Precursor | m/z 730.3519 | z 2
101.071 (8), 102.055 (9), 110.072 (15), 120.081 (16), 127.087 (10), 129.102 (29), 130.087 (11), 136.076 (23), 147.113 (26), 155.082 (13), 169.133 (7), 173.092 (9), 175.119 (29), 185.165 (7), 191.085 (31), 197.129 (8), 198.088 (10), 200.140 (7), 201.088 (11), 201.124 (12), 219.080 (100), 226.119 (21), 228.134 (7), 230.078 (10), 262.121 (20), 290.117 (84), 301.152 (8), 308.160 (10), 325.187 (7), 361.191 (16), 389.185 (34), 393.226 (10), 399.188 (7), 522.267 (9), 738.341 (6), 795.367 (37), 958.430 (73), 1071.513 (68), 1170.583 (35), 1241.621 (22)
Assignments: 175.119 y1 +R, 393.226 y3 +FA, 522.267 y4 +E, 738.341 y6 +SE, 795.367 y7 +G, 958.430 y8 +Y, 1071.513 y9 +I, 1170.583 y10 +V, 1241.621 y11 +A, 219.080 b2 +M[Oxidation]A, 290.117 b3 +A, 389.185 b4 +V, 155.082 b2-CH4SO, 226.119 b3-CH4SO, 325.187 b4-CH4SO, 191.085 a2, 262.121 a3, 361.191 a4, 102.055 immonium E, 120.081 immonium F, 136.076 immonium Y
Putative peptide: M[Oxidation]AAVIYGSEEFAR [firm]
Modified residues: oxidation on M1
Chemical formula: C64H98N16O21S
Matched intensity: 76%
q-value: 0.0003
Protein: Acyl-coenzyme A oxidase acox-1.2 (acox-1.2, O62137)

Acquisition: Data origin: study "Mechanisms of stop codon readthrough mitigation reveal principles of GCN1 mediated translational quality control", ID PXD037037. The study covers Caenorhabditis elegans and Homo sapiens. The study examines how metazoan cells clear proteins made by stop codon readthrough into the 3′UTR, involving the BAG6 chaperone complex and the ribosome collision sensor GCN1. Proteomics covers affinity pull-downs (GFP-Trap interactome and mRNA pull-down of a YFP reporter) from C. elegans and samples from human HEK293 cells. Proteins were cut into peptides with trypsin. Which instrument and fragmentation? Q Exactive HF and HCD.